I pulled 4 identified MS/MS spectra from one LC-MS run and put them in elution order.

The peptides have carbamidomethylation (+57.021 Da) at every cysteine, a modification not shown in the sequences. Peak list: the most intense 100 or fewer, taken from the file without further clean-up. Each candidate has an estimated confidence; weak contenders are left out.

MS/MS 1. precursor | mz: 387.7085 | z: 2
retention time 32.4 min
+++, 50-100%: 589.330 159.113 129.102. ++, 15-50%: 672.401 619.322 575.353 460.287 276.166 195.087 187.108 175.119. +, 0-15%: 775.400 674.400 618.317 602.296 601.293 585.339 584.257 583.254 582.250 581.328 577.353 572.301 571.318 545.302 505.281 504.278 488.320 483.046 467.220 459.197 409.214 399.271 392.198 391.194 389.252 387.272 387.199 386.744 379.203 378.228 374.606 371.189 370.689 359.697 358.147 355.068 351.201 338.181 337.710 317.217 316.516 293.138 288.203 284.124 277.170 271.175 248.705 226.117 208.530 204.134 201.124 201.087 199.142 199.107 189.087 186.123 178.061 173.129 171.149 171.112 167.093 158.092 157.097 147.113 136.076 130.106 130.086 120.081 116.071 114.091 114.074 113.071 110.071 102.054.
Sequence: GVNLDTR
Posterior probability: 0.98
Alternative assignments: n/a
Precursor error: -0.9 ppm; Bond coverage: 5 of 6; Observed mass: 773.402 Da
Peak assignments:
a2: 129.102
a2 M+1: 130.106
b2: 157.097
y1-17: 158.092
y1: 175.119
y2: 276.166
y2 M+1: 277.170
y3: 391.194
y3 M+1: 392.198
y4: 504.278
y4 M+1: 505.281
y5-17: 601.293
y5: 618.317

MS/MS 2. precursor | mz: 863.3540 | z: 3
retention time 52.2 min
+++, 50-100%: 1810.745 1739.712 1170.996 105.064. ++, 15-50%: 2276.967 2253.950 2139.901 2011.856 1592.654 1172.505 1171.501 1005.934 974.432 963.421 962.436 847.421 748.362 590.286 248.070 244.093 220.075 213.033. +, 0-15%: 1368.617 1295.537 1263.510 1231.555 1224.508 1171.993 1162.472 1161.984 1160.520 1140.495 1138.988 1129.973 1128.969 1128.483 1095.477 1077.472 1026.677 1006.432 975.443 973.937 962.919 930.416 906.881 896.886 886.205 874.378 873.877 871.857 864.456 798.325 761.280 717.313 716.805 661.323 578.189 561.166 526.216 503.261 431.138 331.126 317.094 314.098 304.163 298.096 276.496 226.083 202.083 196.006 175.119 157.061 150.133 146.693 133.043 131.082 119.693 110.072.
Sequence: SCSNESLAFCHAM[Oxidation]DDVSASAQER
Posterior probability: 0.99
Alternative assignments: n/a
Precursor error: +1.1 ppm; Bond coverage: 19 of 22; Organism: Drosophila melanogaster; Observed mass: 2587.040 Da
Peak assignments:
imm. H: 110.072
imm. C(cam): 133.043
y1: 175.119
internal SN: 202.083
a2: 220.075
internal NE-18: 226.083
internal NE: 244.093
b2: 248.070
internal CH: 298.096
y2: 304.163
b3-18: 317.094
internal SNE: 331.126
b4-18: 431.138
y4: 503.261
b5-17: 561.166
b5: 578.189
y5: 590.286
y6: 661.323
y13^2: 716.805
y7: 748.362
b7-17: 761.280
y8: 847.421
y16-18^2: 896.886
y9: 962.436
y18-64^2: 973.937
y18^2: 1005.934
y18^2 M+1: 1006.432
y10: 1077.472
y21-64^2: 1138.988
y11-64: 1160.520
y21-18^2: 1161.984
y21^2: 1170.996
y21^2 M+1: 1171.501
y11: 1224.508
y12-64: 1231.555
y12: 1295.537
y13-64: 1368.617
y14: 1592.654
y15: 1739.712
y16: 1810.745
y19: 2139.901
y20: 2253.950
y21-64: 2276.967

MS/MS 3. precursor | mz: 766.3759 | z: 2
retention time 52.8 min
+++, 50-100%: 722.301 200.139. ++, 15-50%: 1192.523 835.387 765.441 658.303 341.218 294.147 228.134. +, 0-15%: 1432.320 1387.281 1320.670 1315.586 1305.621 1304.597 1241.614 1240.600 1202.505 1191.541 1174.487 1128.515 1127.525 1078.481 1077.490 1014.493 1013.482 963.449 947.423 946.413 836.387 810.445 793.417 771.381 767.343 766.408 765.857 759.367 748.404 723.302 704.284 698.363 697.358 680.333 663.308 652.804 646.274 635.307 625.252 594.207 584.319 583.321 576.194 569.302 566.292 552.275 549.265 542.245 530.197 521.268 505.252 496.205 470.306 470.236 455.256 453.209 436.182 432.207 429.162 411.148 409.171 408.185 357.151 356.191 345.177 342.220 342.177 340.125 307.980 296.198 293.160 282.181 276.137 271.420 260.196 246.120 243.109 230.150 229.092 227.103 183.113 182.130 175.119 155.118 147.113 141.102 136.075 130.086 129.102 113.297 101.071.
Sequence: NILNNQLPESDM[Oxidation]K
Posterior probability: 0.99
Alternative assignments: n/a
Precursor error: +1.6 ppm; Bond coverage: 11 of 12; Observed mass: 1530.737 Da
Peak assignments:
imm. Q: 101.071
y1-18: 129.102
y1-17: 130.086
y1: 147.113
a2: 200.139
internal PE: 227.103
b2: 228.134
internal NN: 229.092
y2-64: 230.150
internal NQ: 243.109
y2-18: 276.137
y2: 294.147
b3: 341.218
internal LNN: 342.177
b3 M+1: 342.220
y3-64: 345.177
internal NQL: 356.191
internal NNQ: 357.151
y3: 409.171
internal PESD: 429.162
y4-64: 432.207
b4: 455.256
internal LNNQ: 470.236
y4: 496.205
b5-17: 552.275
b5: 569.302
internal PESDM[Oxidation]: 576.194
y5: 625.252
y11^2: 652.804
y6-64: 658.303
b6-17: 680.333
b6: 697.358
b6 M+1: 698.363
y6-18: 704.284
y6: 722.301
y6 M+1: 723.302
b7-17: 793.417
b7: 810.445
y7: 835.387
y7 M+1: 836.387
y8-17: 946.413
y8-17 M+1: 947.423
y8: 963.449
y9-64: 1013.482
y9-64 M+1: 1014.493
y9: 1077.490
y10-64: 1127.525
y10-17: 1174.487
y10: 1191.541
y11: 1304.597

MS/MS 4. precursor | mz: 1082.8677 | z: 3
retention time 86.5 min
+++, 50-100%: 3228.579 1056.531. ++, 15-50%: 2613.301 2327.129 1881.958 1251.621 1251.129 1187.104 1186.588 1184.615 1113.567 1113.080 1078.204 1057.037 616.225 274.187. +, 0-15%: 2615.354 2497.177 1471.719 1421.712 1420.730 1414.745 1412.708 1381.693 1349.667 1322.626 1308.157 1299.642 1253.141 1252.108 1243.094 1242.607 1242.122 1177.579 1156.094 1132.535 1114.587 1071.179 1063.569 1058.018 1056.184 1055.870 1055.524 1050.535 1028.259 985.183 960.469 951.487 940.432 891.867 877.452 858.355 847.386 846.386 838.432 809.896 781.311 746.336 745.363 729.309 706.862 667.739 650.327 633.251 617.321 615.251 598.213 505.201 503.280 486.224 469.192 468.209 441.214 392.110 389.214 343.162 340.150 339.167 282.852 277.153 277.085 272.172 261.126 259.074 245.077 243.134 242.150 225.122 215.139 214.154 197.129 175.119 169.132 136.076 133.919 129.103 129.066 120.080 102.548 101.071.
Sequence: QLDEM[Oxidation]IEFITEQNNILDKPINDLDDVR
Posterior probability: 0.99
Alternative assignments: n/a
Precursor error: +1.6 ppm; Bond coverage: 17 of 26; Organism: Drosophila melanogaster; Observed mass: 3245.581 Da
Peak assignments:
a1: 101.071
imm. F: 120.080
y1: 175.119
internal IT-18: 197.129
a2: 214.154
internal IT: 215.139
b2-17: 225.122
b2: 242.150
internal IE: 243.134
internal DE: 245.077
internal EM[Oxidation]-18: 259.074
internal M[Oxidation]I: 261.126
y2: 274.187
internal EM[Oxidation]: 277.085
b3-18: 339.167
b3-17: 340.150
internal IND: 343.162
y3: 389.214
internal DEM[Oxidation]: 392.110
b4-18: 468.209
b4-17: 469.192
b4: 486.224
b5-18: 615.251
b5-17: 616.225
y5: 617.321
b5: 633.251
y11^2: 650.327
y12^2: 706.862
b6-17: 729.309
b6: 746.336
y7: 846.386
y7 M+1: 847.386
b7-17: 858.355
y15^2: 877.452
y9: 1056.531
y19^2: 1113.080
y20-18^2: 1177.579
y10: 1184.615
y20^2: 1186.588
y21-18^2: 1242.122
y21-17^2: 1242.607
y21^2: 1251.129
y21^2 M+1: 1251.621
y11: 1299.642
y12: 1412.708
y16: 1881.958
b21-18: 2497.177

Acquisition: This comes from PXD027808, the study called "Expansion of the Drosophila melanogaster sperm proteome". The sample was obtained from Drosophila melanogaster. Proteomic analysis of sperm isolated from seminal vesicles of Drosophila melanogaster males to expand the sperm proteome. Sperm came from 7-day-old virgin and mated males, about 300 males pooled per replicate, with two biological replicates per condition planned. Conditions of this sample: strain: w1118; material: sperm from seminal vesicles; time: 7 days old; medium: cornmeal medium. Proteolysis was carried out with trypsin. Data were collected on Q Exactive.